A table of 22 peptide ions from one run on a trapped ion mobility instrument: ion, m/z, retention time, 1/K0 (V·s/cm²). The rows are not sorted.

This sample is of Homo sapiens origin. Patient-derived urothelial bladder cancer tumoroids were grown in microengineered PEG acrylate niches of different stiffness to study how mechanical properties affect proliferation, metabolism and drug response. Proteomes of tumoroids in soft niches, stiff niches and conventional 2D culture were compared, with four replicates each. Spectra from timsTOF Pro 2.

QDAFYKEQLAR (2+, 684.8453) RT 13.3 min; 1/K0 = 0.963
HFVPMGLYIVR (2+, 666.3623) RT 30.9 min; 1/K0 = 0.945
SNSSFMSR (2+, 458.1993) RT 8.5 min; 1/K0 = 0.758
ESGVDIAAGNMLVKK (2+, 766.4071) RT 21.6 min; 1/K0 = 1.053
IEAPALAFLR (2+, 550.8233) RT 36.2 min; 1/K0 = 0.838
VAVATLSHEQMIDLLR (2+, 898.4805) RT 32.1 min; 1/K0 = 1.151
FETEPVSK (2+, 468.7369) RT 7.9 min; 1/K0 = 0.781
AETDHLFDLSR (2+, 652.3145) RT 23.1 min; 1/K0 = 0.919
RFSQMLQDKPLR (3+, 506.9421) RT 14.1 min; 1/K0 = 0.795
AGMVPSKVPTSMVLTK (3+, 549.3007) RT 23.2 min; 1/K0 = 0.760
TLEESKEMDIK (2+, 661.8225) RT 9.6 min; 1/K0 = 0.934
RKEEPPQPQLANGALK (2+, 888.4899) RT 9.8 min; 1/K0 = 1.034
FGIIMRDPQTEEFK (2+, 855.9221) RT 25.6 min; 1/K0 = 1.063
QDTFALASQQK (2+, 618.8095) RT 15.1 min; 1/K0 = 0.893
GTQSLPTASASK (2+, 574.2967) RT 7.2 min; 1/K0 = 0.842
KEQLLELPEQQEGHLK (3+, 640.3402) RT 19.5 min; 1/K0 = 0.872
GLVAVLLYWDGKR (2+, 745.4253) RT 39.2 min; 1/K0 = 1.042
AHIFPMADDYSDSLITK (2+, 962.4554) RT 30.5 min; 1/K0 = 1.123
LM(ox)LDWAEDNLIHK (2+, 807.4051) RT 30.9 min; 1/K0 = 1.050
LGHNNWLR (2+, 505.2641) RT 12.2 min; 1/K0 = 0.808
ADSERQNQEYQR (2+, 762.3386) RT 3.7 min; 1/K0 = 0.942
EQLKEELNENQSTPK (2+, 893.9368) RT 8.5 min; 1/K0 = 1.063